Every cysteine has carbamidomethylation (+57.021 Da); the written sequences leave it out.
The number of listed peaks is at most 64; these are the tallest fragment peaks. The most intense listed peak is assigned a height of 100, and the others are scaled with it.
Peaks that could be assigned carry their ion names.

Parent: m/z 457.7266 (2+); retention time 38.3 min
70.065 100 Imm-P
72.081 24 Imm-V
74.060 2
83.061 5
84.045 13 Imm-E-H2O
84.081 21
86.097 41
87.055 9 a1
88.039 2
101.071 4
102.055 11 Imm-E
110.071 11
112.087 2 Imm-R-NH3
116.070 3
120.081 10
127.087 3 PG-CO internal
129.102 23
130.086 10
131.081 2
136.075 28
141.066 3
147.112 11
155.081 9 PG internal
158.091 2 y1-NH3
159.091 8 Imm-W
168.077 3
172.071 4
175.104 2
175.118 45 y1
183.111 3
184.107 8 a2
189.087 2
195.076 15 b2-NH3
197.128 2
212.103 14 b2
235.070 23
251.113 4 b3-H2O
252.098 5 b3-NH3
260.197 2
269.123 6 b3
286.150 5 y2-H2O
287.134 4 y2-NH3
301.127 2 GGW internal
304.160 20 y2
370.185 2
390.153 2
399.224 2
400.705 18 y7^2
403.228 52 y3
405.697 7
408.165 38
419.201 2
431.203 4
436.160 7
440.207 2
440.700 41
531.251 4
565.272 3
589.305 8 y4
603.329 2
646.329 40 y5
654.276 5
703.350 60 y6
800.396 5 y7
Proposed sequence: NPGGWVER - firm
Modifications: none
Chemical formula: C40H59N13O12
Calculated mass: 913.4406 Da
Mass error: -2.1 ppm
Intensity explained: 59%
Bonds covered: 7 of 7
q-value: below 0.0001
Residues the ladder does not order: none

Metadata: Organism: Mytilus edulis. The study tests how isolated mitochondria of the blue mussel respond to acute hypoxia-reoxygenation stress (10 min anoxia then 15 min reoxygenation) compared with normoxic controls. Enriched mitochondrial phosphoproteins were analysed by label-free LC-MS/MS in five biological replicates per condition. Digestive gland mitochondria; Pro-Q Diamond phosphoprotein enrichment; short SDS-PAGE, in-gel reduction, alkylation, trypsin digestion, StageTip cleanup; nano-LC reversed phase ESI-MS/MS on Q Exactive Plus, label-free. Conditions of this sample: material: digestive gland mitochondria; extract: phosphoprotein enrichment; treatment: normoxic control. The proteins were cleaved with trypsin.